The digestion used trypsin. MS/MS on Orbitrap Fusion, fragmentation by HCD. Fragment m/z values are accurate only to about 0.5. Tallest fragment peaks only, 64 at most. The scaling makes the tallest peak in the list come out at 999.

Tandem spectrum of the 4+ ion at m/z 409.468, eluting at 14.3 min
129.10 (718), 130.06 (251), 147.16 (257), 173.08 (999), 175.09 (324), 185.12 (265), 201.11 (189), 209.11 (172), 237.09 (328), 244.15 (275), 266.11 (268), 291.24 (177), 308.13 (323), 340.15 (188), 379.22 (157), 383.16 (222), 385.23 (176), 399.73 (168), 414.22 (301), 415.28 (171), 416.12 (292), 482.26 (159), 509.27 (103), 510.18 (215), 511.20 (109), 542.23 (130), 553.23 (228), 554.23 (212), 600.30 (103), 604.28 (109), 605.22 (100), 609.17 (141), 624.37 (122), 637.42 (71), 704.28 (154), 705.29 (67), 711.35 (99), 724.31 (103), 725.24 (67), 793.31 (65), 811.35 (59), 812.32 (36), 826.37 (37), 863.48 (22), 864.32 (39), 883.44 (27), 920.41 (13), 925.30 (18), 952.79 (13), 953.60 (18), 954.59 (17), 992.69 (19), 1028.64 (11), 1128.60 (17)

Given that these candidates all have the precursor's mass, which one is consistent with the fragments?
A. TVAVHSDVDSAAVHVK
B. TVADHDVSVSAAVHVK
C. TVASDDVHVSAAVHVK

Answer: A
Matched b and y ions: 13 for A, 10 for B and 10 for C.

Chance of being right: 0.99
Assignments: {"a2": 173.08, "y1-H2O": 129.10, "y8++": 414.22, "a3": 244.15, "y1": 147.16, "y5": 553.23, "y3": 383.16, "b2": 201.11, "y4": 482.26, "b11++": 542.23, "y6": 624.37, "y7": 711.35, "y8": 826.37}